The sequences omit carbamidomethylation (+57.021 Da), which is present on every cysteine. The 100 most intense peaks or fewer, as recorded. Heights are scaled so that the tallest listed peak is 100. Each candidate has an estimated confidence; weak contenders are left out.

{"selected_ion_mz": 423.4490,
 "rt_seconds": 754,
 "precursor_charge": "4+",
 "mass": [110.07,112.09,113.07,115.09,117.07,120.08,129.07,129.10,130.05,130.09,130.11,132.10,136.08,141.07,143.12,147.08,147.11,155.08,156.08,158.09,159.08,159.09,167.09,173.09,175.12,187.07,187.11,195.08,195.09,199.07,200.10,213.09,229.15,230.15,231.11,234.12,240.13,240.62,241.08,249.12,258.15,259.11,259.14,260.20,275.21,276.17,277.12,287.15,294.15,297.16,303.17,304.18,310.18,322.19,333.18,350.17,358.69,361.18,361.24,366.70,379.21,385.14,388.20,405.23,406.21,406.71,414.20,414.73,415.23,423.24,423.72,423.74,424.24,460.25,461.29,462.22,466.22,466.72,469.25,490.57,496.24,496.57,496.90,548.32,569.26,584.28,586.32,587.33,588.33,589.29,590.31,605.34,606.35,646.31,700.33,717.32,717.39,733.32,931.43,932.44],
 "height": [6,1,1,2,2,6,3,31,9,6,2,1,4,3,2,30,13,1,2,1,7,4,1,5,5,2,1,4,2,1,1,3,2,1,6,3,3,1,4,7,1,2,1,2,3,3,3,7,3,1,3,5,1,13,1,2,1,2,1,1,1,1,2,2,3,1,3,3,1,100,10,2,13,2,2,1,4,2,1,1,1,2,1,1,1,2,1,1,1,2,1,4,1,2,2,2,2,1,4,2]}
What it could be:
- DAQDTTKPEDKEGEK | high, 90%
Modifications: none
Molecular formula: C68H111N19O31
Calculated monoisotopic mass: 1689.7693 Da
Share of listed intensity explained: 19%
Bond coverage: 6 of 14
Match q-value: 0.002
Source protein: Brain acid soluble protein 1 (BASP1, P80724)
Taxon: Bos taurus
Observed mass: 1689.767 Da
What each peak is:
- y1-H2O+, 129.10
- y1-NH3+, 130.09
- y1-H2O+ 13C, 130.11
- y1+, 147.11
- a2+, 159.08
- y3++, 167.09
- b2+, 187.07
- y2-H2O+, 258.15
- y5-NH3++, 287.15
- y3+, 333.18
- y4+, 462.22
- y8++, 466.22
- y8++ 13C, 466.72
- y5+, 590.31
- y8+, 931.43
- y8+ 13C, 932.44

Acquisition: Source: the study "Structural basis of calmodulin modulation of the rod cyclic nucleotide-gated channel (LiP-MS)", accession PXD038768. Sample from Bos taurus. Conditions of this sample: material: rod outer segment membranes. Digestion was done with trypsin. Acquisition details: instrument Orbitrap Exploris 480, fragmentation HCD.